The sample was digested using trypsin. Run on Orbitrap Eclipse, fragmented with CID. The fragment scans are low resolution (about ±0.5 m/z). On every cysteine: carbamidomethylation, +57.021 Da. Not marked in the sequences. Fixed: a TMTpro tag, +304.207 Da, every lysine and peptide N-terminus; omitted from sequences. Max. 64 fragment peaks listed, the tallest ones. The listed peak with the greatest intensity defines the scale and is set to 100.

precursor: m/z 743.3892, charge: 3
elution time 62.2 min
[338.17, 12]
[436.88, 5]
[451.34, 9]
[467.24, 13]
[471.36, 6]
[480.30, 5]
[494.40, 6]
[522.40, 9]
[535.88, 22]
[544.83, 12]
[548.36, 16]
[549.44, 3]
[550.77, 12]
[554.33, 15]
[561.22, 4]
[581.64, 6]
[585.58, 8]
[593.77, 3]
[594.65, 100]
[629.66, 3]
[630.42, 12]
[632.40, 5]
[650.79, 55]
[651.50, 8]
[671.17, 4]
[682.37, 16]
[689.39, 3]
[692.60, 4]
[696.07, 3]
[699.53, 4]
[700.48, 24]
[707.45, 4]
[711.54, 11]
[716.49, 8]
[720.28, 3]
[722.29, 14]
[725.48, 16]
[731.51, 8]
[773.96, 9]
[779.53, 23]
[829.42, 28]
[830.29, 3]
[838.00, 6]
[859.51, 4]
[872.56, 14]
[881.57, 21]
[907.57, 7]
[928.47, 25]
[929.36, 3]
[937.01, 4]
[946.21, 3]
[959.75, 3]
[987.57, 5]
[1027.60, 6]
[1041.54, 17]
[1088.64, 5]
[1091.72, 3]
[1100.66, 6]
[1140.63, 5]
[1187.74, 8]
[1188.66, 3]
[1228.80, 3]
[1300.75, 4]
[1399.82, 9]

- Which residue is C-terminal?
  Arginine (R)

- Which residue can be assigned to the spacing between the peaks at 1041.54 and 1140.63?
  They sit 99.09 apart, and that matches valine (V) (residue mass 99.07).

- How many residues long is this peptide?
  The peptide has 17 residues.

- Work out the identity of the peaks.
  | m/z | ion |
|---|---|
| 338.17 | y2 |
| 467.24 | y3 |
| 535.88 | b8-H2O(2+) |
| 544.83 | b8(2+) |
| 548.36 | b3 |
| 549.44 | b3 M+1 |
| 554.33 | y4 |
| 585.58 | b9-H2O(2+) |
| 594.65 | b9(2+) |
| 650.79 | b10(2+) |
| 682.37 | y5 |
| 700.48 | b11(2+) |
| 716.49 | a5 |
| 773.96 | b12(2+) |
| 829.42 | y6 |
| 830.29 | y6 M+1 |
| 838.00 | b13(2+) |
| 872.56 | b6 |
| 881.57 | b14(2+) |
| 928.47 | y7 |
| 929.36 | y7 M+1 |
| 937.01 | b15-H2O(2+) |
| 946.21 | b15(2+) |
| 1027.60 | b16(2+) |
| 1041.54 | y8 |
| 1088.64 | b8 |
| 1140.63 | y9 |
| 1187.74 | b9 |
| 1188.66 | b9 M+1 |
| 1300.75 | b10 |
| 1399.82 | b11 |

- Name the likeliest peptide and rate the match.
  ATAPVQSEVLVM[Oxidation]QSEYR (secure)

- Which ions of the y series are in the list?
  y2, y3, y4, y5, y6, y7, y8 and y9.

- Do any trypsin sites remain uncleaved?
  Zero.